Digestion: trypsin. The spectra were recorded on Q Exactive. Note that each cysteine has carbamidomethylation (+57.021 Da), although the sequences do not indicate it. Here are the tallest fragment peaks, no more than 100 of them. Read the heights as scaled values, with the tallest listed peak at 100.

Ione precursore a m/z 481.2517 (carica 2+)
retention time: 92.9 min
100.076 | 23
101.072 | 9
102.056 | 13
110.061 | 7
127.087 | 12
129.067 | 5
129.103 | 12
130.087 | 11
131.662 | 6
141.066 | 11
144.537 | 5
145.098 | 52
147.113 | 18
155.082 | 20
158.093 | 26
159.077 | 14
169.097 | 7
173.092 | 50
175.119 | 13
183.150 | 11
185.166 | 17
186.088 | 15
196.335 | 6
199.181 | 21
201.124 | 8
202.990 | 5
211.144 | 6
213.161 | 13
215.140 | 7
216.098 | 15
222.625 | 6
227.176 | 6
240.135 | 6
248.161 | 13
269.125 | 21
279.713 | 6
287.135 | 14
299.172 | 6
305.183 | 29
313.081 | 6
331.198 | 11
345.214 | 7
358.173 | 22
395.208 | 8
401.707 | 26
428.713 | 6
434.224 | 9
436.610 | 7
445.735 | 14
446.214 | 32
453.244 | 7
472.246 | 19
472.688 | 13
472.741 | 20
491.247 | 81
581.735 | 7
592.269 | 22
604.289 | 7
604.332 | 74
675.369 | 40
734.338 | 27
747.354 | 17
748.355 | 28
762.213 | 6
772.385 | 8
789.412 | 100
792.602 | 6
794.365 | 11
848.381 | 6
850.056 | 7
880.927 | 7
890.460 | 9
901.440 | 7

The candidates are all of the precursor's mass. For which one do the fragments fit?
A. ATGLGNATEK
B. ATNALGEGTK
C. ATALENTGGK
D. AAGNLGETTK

Which one? B, ATNALGEGTK.

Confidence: secure
Explained peaks: Imm-E = 102.056; y1-H2O = 129.103; y1-NH3 = 130.087; int. GT-H2O = 141.066; a2 = 145.098; y1 = 147.113; b2-H2O = 155.082; int. NA-CO = 158.093; int. GT = 159.077; b2 = 173.092; int. NA = 186.088; int. TN = 216.098; y2 = 248.161; b3-H2O = 269.125; b3 = 287.135; int. NAL = 299.172; y3 = 305.183; b4 = 358.173; y8^2+ = 395.208; y4 = 434.224; y9^2+ = 445.735; b5-H2O = 453.244; parent-H2O^2+ = 472.246; parent-NH3^2+ = 472.741; y5 = 491.247; y6 = 604.332; y7 = 675.369; y8-NH3 = 772.385; y8 = 789.412; y9 = 890.460